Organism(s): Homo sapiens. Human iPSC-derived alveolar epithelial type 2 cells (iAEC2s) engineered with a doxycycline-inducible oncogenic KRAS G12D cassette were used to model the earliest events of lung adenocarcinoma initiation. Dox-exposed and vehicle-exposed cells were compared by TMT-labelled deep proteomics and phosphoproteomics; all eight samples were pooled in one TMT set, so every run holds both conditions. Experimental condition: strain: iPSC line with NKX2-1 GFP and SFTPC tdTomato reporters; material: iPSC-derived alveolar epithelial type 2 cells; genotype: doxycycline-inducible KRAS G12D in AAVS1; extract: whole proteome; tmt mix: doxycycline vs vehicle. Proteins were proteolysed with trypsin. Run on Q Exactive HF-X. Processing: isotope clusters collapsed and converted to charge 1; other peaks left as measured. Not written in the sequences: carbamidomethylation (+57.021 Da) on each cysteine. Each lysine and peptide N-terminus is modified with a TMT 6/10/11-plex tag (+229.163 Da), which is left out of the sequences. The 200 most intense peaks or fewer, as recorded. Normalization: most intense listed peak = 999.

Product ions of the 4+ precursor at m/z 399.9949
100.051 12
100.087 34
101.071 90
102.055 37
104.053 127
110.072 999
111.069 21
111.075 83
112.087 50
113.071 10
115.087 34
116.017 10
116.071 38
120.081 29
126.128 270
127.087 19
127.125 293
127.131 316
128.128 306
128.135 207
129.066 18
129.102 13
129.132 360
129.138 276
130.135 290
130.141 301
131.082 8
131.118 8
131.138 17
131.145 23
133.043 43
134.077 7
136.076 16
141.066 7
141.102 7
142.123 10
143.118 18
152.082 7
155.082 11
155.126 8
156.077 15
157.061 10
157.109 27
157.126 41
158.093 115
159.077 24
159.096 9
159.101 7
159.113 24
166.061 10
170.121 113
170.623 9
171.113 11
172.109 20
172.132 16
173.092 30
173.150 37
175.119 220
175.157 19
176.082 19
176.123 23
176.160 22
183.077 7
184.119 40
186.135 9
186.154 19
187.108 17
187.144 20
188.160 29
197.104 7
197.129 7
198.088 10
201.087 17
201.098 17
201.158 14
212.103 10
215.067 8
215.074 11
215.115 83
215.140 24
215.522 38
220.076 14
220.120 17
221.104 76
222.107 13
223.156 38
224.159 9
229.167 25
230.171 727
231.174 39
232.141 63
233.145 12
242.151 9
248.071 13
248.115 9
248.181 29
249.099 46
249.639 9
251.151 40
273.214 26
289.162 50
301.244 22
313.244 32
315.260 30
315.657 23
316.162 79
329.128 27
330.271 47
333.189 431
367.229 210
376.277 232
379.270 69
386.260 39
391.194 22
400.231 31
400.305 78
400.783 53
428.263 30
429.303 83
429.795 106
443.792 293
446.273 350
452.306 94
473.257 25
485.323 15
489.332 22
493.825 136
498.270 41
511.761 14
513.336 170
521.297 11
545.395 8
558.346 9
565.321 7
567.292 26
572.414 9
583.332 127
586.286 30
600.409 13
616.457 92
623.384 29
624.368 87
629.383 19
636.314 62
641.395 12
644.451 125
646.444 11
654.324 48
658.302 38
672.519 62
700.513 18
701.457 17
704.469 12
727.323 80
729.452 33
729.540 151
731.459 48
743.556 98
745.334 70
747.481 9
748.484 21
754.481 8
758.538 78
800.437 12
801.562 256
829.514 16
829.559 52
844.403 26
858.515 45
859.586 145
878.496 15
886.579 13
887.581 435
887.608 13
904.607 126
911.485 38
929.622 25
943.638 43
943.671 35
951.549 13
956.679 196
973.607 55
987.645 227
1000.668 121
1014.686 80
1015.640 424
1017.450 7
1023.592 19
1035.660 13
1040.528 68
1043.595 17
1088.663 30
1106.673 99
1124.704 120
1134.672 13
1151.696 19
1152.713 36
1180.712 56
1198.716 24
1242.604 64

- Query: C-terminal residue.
  R, that is, arginine.

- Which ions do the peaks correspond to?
  101.07 [Q immonium]; 102.06 [E immonium]; 110.07 [H immonium]; 111.08 [H immonium isotope]; 112.09 [R-17 immonium]; 126.13 [tag reporter]; 127.13 [tag reporter]; 127.13 [tag reporter]; 128.13 [tag reporter]; 128.14 [tag reporter]; 129.13 [tag reporter]; 129.14 [tag reporter]; 130.14 [tag reporter]; 130.14 [tag reporter]; 131.14 [tag reporter]; 131.15 [tag reporter]; 157.11 [y1-18]; 158.09 [y1-17]; 159.10 [y1-17 isotope]; 175.12 [y1]; 176.12 [y1 isotope]; 215.12 [y2-17]; 230.17 [whole tag]; 231.17 [whole tag isotope]; 232.14 [y2]; 233.15 [y2 isotope]; 316.16 [y3-17]; 333.19 [y3]; 379.27 [b3(2+)]; 428.26 [y4-18]; 443.79 [b4(2+)]; 446.27 [y4]; 565.32 [y5-18]; 583.33 [y5]; 616.46 [a2]; 644.45 [b2]; 729.54 [a3]; 886.58 [b4]; 1134.67 [b6-17]; 1151.70 [b6]

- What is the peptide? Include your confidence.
  * GKLEQHLTGR, very strong